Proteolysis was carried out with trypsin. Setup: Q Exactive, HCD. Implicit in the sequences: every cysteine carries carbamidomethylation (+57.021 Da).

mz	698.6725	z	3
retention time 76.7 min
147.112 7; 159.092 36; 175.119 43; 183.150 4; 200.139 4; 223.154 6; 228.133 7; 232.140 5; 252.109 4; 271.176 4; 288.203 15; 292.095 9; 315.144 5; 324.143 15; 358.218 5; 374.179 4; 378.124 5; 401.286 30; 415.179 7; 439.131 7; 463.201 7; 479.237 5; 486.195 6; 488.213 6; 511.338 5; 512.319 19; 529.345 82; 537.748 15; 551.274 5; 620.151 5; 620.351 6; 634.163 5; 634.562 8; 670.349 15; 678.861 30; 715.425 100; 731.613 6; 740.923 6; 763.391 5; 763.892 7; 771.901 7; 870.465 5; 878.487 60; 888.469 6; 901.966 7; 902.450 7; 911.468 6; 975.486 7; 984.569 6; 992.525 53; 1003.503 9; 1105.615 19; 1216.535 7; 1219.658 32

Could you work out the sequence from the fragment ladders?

The 3+ precursor at m/z 698.6725 corresponds to a neutral mass of 2092.996 Da.

y series, C-terminal residue first, counted from water plus a proton (19.018):
y1 175.119: +156.101 = R
y2 288.203: +113.084 = L/I
y3 401.286: +113.083 = L/I
y4 529.345: +128.059 = Q
y5 715.425: +186.080 = W
y6 878.487: +163.062 = Y
y7 992.525: +114.038 = N
y8 1105.615: +113.090 = L/I
y9 1219.658: +114.043 = N
Step from the final y ion to the whole peptide (MH+): 874.34 = an unread stretch

b series, reading in from the N-terminus, initial value a proton (1.007):
b ion 292.095: +291.088 = a gap (could be C(+57.02) + M, in either order)
b ion 439.131: +147.036 = M(+15.99)

Given the precursor mass, the b ion at 439.131 and the y ion at 1219.658 break bonds that are 436.22 apart: an unread stretch

The steps fix <291.088>M[+15.9949]<436.22>NLNYWQLLR, where a mass stands for residues that they leave open. Each L may be isoleucine.

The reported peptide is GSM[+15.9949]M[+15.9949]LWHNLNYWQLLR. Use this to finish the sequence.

GSM[+15.9949] accounts for the 291.088 gap (calc. 291.089).
LWH accounts for the 436.22 gap (calc. 436.222).
The whole peptide comes to 2092.998 Da, against 2092.996 measured.

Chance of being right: 99%
Fragment ions:
mz,ion
159.092,W immonium
175.119,y1
200.139,internal-NL-CO
228.133,internal-NL
252.109,internal-HN
271.176,y2-NH3
288.203,y2
292.095,b3
315.144,internal-WQ
324.143,internal-WH
358.218,y5^2
401.286,y3
439.131,b4
479.237,internal-HNLN
486.195,b8-H2O^2
488.213,b5-CH4SO
511.338,y4-H2O
512.319,y4-NH3
529.345,y4
551.274,internal-LWHN
670.349,y10-NH3^2
678.861,y10^2
715.425,y5
763.391,y11-NH3^2
763.892,y11-NH3^2 iso1
771.901,y11^2
878.487,y6
901.966,y13^2
975.486,y14^2
992.525,y7
1105.615,y8
1219.658,y9